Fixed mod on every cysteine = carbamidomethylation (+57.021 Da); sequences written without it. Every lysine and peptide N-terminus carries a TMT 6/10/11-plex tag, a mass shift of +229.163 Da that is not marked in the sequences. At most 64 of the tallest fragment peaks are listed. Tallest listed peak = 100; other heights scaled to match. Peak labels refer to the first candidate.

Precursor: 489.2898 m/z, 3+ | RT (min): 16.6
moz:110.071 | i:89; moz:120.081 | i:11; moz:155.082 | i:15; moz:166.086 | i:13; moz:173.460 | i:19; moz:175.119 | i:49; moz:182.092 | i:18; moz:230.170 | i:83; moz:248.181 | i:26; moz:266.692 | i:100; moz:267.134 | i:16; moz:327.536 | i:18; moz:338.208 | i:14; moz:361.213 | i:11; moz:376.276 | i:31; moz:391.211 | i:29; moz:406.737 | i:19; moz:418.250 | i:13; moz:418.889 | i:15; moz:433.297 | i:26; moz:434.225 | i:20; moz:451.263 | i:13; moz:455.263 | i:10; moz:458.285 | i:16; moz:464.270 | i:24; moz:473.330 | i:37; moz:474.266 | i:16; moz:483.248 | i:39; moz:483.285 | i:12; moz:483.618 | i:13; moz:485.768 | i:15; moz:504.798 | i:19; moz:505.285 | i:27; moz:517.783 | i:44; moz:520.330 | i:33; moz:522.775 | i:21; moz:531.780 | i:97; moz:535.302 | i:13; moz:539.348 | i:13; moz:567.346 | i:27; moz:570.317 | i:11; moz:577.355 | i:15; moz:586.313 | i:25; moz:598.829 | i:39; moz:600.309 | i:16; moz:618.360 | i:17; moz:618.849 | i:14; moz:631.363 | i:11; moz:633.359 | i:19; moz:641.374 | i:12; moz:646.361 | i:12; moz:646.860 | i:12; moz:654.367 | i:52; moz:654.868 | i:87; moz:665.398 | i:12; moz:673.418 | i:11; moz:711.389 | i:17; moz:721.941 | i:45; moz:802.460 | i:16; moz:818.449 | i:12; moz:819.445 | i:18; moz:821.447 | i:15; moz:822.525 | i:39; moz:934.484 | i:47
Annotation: immonium F 120.081; y1 175.119; whole tag 230.170; y2²⁺ 266.692; b2 464.270; p-H2O³⁺ 483.285; p-NH3³⁺ 483.618; b3 577.355; b6 934.484
First choice: SFINQDKR
P(correct): 0.95
Modifications: only the fixed ones
Bonds covered: 4 of 7
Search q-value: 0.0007
Protein match: Hsp90 co-chaperone Cdc37-like 1 (CDC37L1, Q7L3B6)
Residues: 139-146
Observed mass: 1464.848 Da
Residues the ladder does not order: S1-F2, N4-D6

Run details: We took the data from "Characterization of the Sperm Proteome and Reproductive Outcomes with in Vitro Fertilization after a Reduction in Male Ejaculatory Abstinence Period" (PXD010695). The sample under study is from Homo sapiens. Recorded for this sample: material: sperm from semen; clinical group: normal. Proteolysis: trypsin. Instrument and fragmentation method: Orbitrap Fusion, HCD.